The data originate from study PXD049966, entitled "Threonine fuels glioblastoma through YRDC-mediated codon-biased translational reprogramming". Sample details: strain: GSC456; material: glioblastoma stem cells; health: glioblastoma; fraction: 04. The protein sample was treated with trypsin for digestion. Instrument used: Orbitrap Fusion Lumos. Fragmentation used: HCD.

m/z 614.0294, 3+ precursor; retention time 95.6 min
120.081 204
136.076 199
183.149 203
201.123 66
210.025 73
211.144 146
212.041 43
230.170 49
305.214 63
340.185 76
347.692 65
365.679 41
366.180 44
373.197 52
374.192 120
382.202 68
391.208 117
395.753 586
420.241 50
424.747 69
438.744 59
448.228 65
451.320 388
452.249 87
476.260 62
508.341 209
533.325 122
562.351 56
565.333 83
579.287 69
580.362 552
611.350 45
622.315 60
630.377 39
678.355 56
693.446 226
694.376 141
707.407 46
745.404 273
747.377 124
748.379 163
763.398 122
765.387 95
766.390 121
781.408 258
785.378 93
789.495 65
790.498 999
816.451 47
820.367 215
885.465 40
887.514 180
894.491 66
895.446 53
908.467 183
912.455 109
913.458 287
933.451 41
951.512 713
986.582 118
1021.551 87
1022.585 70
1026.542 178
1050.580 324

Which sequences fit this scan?
[+304.2071]-M[+15.9949]LESIGVPLEK[+304.2071]
Match confidence: almost certain

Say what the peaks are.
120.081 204 none
136.076 199 none
183.149 203 internal PL-CO
201.123 66 internal SI
210.025 73 none
211.144 146 internal PL
212.041 43 none
230.170 49 none
305.214 63 whole tag
340.185 76 internal PLE
347.692 65 none
365.679 41 none
366.180 44 none
373.197 52 none
374.192 120 none
382.202 68 none
391.208 117 none
395.753 586 y4²⁺
420.241 50 none
424.747 69 none
438.744 59 none
448.228 65 none
451.320 388 y1
452.249 87 b1
476.260 62 none
508.341 209 none
533.325 122 none
562.351 56 y2-H2O
565.333 83 b2
579.287 69 none
580.362 552 y2
611.350 45 none
622.315 60 none
630.377 39 b3-CH4SO
678.355 56 none
693.446 226 y3
694.376 141 b3
707.407 46 none
745.404 273 none
747.377 124 none
748.379 163 none
763.398 122 b4-H2O
765.387 95 none
766.390 121 none
781.408 258 b4
785.378 93 none
789.495 65 none
790.498 999 y4
816.451 47 none
820.367 215 none
885.465 40 none
887.514 180 b6-CH4SO
894.491 66 b5
895.446 53 none
908.467 183 none
912.455 109 none
913.458 287 none
933.451 41 none
951.512 713 b6
986.582 118 b7-CH4SO
1021.551 87 none
1022.585 70 a7
1026.542 178 none
1050.580 324 b7